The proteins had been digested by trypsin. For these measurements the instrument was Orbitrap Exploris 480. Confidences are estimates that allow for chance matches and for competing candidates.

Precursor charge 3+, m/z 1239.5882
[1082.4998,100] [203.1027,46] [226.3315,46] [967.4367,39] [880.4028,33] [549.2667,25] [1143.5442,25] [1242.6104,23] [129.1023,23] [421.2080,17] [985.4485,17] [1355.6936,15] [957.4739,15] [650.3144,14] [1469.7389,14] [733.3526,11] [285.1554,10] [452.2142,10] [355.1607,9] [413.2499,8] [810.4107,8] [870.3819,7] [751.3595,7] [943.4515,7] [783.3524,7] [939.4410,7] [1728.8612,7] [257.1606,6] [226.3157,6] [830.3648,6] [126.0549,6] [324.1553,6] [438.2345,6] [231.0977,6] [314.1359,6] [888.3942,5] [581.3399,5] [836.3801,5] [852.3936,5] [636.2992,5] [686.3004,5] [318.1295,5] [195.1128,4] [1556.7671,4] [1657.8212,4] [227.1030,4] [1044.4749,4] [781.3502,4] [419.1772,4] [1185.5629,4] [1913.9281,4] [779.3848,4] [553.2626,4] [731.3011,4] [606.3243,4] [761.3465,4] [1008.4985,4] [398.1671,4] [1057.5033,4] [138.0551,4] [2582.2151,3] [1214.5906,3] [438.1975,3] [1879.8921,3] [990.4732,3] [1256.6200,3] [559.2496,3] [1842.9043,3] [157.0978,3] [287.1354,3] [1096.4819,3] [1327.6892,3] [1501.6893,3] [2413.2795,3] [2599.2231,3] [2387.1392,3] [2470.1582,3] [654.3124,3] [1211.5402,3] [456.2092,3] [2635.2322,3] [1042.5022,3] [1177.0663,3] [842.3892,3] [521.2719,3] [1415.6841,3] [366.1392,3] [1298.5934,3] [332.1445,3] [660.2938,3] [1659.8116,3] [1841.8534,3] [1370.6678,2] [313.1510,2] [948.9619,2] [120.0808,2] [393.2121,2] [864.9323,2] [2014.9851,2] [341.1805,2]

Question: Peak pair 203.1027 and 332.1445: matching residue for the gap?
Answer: Measured gap 129.0418 versus residue mass 129.0426: a match to glutamate (E).

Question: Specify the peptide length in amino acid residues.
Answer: Its length is 38 residues.

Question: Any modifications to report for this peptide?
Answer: Nope.

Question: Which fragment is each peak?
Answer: 120.08 = F immonium; 129.10 = a2; 157.10 = b2; 195.11 = internal PP; 203.10 = y2; 227.10 = internal EP; 231.10 = internal TE; 257.16 = a4; 285.16 = b4; 287.14 = internal TAN; 314.14 = y3-H2O; 318.13 = internal TES; 324.16 = internal EPP; 332.14 = y3; 355.16 = internal PEQ; 398.17 = internal PAGGD; 413.25 = b5; 419.18 = internal TTES; 421.21 = internal EPPP; 452.21 = internal PPEQ; 456.21 = internal PEQT; 549.27 = internal PPPEQ; 553.26 = internal PPEQT; 581.34 = b7; 650.31 = internal PPPEQT; 654.31 = internal PPEQTT; 686.30 = internal PEQTTE; 810.41 = b10; 864.93 = b19^2; 870.38 = y8-H2O; 888.39 = y8; 948.96 = b21-NH3^2; 957.47 = b11; 967.44 = y9-H2O; 985.45 = y9; 1042.50 = b23-H2O^2; 1082.50 = y10; 1143.54 = b13; 1211.54 = y11; 1242.61 = b14; 1355.69 = b15; 1469.74 = b16; 1556.77 = b17; 1657.82 = b18; 1728.86 = b19; 1842.90 = b20; 1913.93 = b21; 2014.99 = b22; 2387.14 = b26-H2O; 2635.23 = b28

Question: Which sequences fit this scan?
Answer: VGGAKPAGGDFGEVLNSTANATSTTTTEPPPEQTTESP
Reliability: 0.99
Other candidates: none found

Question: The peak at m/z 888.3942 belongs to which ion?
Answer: mz=888.3942; ion=y8; description=the last 8 residues (PEQTTESP), charge 1+